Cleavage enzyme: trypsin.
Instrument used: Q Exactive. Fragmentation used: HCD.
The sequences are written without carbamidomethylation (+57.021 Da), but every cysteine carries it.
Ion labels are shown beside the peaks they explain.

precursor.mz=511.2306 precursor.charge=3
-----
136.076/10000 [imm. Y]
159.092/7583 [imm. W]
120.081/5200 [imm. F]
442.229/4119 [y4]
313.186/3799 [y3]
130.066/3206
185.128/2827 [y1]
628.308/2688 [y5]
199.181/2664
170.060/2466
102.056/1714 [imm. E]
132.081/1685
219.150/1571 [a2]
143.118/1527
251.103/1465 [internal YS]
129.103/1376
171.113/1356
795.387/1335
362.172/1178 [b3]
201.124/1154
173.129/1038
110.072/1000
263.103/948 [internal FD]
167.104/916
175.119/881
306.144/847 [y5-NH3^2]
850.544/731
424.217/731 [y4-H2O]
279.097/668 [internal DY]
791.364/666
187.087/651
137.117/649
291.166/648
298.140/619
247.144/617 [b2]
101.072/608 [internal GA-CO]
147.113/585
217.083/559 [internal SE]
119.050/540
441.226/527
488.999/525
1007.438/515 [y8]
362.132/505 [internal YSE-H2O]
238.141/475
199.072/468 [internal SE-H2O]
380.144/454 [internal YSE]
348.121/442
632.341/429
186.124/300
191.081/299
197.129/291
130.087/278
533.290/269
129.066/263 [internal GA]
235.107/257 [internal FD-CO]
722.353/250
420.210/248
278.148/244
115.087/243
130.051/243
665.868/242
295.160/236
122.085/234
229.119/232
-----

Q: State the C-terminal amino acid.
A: Arginine, R.

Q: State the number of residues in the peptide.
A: The peptide has 12 residues.

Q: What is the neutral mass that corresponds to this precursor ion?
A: Using (m/z − 1.00728) × 3, the mass is 1530.670 Da.

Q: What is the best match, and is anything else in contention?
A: VFDYSEYWEGAR[Label:13C(6)15N(4)]
Posterior probability: 0.99

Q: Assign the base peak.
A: The peak at m/z 136.076 is assigned to imm. Y, which represents the immonium ion of tyrosine.

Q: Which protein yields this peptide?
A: Pyruvate carboxylase, mitochondrial (PC, P11498, Homo sapiens), residues 831 to 842.